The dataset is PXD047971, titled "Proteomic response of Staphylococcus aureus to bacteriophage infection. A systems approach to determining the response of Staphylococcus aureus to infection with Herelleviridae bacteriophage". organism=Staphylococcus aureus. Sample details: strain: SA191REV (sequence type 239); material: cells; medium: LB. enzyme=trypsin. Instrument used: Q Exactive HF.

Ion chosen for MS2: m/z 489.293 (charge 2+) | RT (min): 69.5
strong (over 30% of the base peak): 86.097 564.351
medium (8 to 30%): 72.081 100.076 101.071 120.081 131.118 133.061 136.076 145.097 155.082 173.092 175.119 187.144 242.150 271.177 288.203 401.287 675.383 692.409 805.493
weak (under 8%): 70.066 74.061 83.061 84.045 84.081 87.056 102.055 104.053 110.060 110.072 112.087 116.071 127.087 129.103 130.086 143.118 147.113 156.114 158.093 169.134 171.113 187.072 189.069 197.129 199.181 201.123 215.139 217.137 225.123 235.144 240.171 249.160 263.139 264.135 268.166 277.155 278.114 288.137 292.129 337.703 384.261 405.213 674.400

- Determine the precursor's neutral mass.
  976.571 Da, the result of (m/z minus 1.00728) times 2.

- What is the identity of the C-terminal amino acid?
  Arginine [R].

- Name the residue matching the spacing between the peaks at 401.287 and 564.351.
  The peaks are 163.064 apart, matching tyrosine (Y) with residue mass 163.063.

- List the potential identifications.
  ATLQYIIR (99%)

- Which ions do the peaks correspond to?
  immonium L/I at 86.10 | y4 at 564.35 | y1 at 175.12 | y5 at 692.41 | a2 at 145.10 | int. TL-CO at 187.14 | b2 at 173.09 | immonium Y at 136.08 | int. LQ at 242.15 | y6 at 805.49 | y3 at 401.29 | immonium Q at 101.07 | y5-NH3 at 675.38 | y2-NH3 at 271.18 | y2 at 288.20 | b2-H2O at 155.08 | immonium T at 74.06 | immonium Q-NH3 at 84.05 | int. LQY at 405.21 | b3-H2O at 268.17 | int. TL-H2O at 197.13 | int. TL at 215.14 | int. YI at 277.16 | y1-NH3 at 158.09 | int. YI-CO at 249.16 | int. QY at 292.13 | immonium R-NH3 at 112.09 | int. QY-CO at 264.14 | y3-NH3 at 384.26

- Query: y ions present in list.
  y1, y2, y3, y4, y5 and y6.